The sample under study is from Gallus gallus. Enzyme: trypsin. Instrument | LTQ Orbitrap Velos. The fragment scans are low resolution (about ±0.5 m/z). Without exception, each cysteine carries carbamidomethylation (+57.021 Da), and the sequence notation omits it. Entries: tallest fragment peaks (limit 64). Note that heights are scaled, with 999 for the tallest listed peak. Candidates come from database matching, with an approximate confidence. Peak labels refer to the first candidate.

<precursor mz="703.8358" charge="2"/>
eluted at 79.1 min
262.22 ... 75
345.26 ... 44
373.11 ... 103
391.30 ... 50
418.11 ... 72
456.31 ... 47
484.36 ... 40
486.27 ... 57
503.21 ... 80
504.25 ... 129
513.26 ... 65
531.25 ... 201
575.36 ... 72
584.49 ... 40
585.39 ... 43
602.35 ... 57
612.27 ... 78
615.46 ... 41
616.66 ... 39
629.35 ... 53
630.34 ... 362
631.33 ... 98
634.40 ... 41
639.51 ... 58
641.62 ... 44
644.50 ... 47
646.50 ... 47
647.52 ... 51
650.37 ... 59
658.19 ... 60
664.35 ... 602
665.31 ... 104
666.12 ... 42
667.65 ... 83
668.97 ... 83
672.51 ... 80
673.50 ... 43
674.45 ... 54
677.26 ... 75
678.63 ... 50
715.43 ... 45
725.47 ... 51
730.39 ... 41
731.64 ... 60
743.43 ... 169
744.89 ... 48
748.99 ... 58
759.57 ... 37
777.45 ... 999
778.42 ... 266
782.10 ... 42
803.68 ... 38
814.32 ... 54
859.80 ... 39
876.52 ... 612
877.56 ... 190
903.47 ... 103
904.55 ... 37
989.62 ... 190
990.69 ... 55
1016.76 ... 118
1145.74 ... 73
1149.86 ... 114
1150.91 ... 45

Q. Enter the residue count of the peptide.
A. The peptide has 12 residues.

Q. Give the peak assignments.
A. 262.22: y(2) +DK; 391.30: y(3) +E; 504.25: y(4) +L; 664.35: y(5) +C; 777.45: y(6) +L; 876.52: y(7) +V; 989.62: y(8) +L; 575.36: y(9)^2+ +C; 418.11: b(4); 531.25: b(5) +L; 630.34: b(6) +V; 743.43: b(7) +L; 903.47: b(8) +C; 1145.74: b(10) +LE; 513.26: b(5)-H2O; 612.27: b(6)-H2O; 725.47: b(7)-H2O; 503.21: a(5); 602.35: a(6); 715.43: a(7); 631.33: b(6) iso1; 665.31: y(5) iso1; 778.42: y(6) iso1; 877.56: y(7) iso1; 904.55: b(8) iso1; 990.69: y(8) iso1

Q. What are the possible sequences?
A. AGECLVLCLEDK
Probability correct: 0.99

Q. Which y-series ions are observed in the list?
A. y2, y3, y4, y5, y6, y7, y8 and y9.

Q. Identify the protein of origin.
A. WAP four-disulfide core domain 2 (WFDC2, A0A8V0YTD7), residues 246 to 257.

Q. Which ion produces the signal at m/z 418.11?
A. m/z 418.11 is identified as b(4), representing the first 4 residues (AGEC), charge 1+.

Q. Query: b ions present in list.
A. b4, b5, b6, b7, b8 and b10.